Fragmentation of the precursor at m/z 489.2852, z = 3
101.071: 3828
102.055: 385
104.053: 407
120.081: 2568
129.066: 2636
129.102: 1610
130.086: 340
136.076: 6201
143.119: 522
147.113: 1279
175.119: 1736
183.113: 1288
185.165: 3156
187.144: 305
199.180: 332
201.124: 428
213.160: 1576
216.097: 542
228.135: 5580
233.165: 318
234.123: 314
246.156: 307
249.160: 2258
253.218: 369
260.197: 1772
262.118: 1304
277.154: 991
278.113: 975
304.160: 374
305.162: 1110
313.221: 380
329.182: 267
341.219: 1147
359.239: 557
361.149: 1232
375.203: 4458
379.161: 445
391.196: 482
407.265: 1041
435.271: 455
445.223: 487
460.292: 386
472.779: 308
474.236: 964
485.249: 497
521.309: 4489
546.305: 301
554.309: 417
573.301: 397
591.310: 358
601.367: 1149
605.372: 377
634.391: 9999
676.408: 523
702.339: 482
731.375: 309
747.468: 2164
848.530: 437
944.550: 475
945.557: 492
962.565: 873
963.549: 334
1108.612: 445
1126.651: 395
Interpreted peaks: 101.071 -> a2 | 120.081 -> immonium F | 129.066 -> b2 | 129.102 -> y1-H2O | 130.086 -> y1-NH3 | 136.076 -> immonium Y | 147.113 -> y1 | 185.165 -> internal VI-CO | 213.160 -> internal VI | 216.097 -> internal NT | 228.135 -> b3 | 234.123 -> internal NF-CO | 249.160 -> internal IY-CO | 260.197 -> y2 | 262.118 -> internal NF | 277.154 -> internal IY | 278.113 -> internal YN | 313.221 -> a4 | 329.182 -> internal NTL | 341.219 -> b4 | 361.149 -> internal YNT-H2O | 375.203 -> internal INF | 379.161 -> internal YNT | 391.196 -> internal IYN | 407.265 -> y3 | 472.779 -> y8-H2O++ | 521.309 -> y4 | 554.309 -> y9-H2O++ | 634.391 -> y5 | 702.339 -> b7-NH3 | 747.468 -> y6 | 848.530 -> y7 | 944.550 -> y8-H2O | 945.557 -> y8-H2O isotope | 962.565 -> y8 | 1108.612 -> y9-NH3
Possible identities:
1. GAVIYNTLINFIK	firm, 99%
Matched intensity: 81%; Bond coverage: 11 of 12; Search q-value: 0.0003; From protein: threonine--tRNA ligase (NEMVEDRAFT_v1g219591, A7SYN6); Residues whose order the peaks leave open: G1-A2

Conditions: The sample analysed here came from Nematostella vectensis. The digesting enzyme was trypsin. Data were collected on Q Exactive. Charge deconvolution was applied to those fragments whose charge was readable.